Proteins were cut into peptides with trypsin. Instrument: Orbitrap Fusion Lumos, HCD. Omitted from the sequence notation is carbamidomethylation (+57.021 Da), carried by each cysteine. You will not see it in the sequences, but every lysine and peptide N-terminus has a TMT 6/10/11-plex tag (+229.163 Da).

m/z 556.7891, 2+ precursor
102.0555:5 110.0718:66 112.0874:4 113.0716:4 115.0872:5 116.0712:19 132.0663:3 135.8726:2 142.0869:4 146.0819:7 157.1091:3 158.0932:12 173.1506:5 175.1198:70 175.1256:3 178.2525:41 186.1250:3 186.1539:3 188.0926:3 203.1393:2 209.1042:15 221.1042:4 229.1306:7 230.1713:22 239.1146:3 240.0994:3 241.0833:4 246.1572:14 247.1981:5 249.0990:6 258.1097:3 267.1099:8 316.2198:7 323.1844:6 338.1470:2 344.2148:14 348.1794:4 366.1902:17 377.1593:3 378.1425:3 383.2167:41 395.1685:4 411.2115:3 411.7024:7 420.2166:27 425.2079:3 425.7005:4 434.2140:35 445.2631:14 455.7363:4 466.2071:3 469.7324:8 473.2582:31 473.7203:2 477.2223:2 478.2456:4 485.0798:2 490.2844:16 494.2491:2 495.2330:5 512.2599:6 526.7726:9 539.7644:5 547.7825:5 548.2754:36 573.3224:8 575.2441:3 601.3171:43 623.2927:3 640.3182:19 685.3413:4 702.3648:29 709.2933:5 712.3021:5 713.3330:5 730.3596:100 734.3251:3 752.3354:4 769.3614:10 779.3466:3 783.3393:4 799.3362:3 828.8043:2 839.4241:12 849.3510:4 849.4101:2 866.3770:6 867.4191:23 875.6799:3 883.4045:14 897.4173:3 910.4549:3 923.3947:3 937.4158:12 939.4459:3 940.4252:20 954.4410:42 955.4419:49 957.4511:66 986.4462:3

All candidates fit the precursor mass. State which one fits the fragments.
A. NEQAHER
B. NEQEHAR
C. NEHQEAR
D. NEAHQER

Candidate B.

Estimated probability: 0.99
Assigned peaks: 175.12 [y(1)], 246.16 [y(2)], 383.22 [y(3)], 512.26 [y(4)], 640.32 [y(5)], 769.36 [y(6)], 344.21 [b(1)], 473.26 [b(2)], 601.32 [b(3)], 730.36 [b(4)], 867.42 [b(5)], 434.21 [b(5)^2+], 469.73 [b(6)^2+], 157.11 [y(1)-18], 158.09 [y(1)-17], 229.13 [y(2)-17], 366.19 [y(3)-17], 494.25 [y(4)-18], 495.23 [y(4)-17], 623.29 [y(5)-17], 752.34 [y(6)-17], 713.33 [b(4)-17], 849.41 [b(5)-18], 425.21 [b(5)-18^2+], 425.70 [b(5)-17^2+], 316.22 [a(1)], 445.26 [a(2)], 573.32 [a(3)], 702.36 [a(4)], 839.42 [a(5)], 547.78 [prec-18^2+], 548.28 [prec-17^2+], 209.10 [int(HA)], 239.11 [int(EH-28)], 240.10 [int(EQ-18)], 249.10 [int(EH-18)], 258.11 [int(EQ)], 267.11 [int(EH)], 338.15 [int(EHA)], 377.16 [int(QEH-18)], 395.17 [int(QEH)], 466.21 [int(QEHA)], 102.06 [imm E], 110.07 [imm H], 112.09 [imm R-17], 230.17 [whole tag]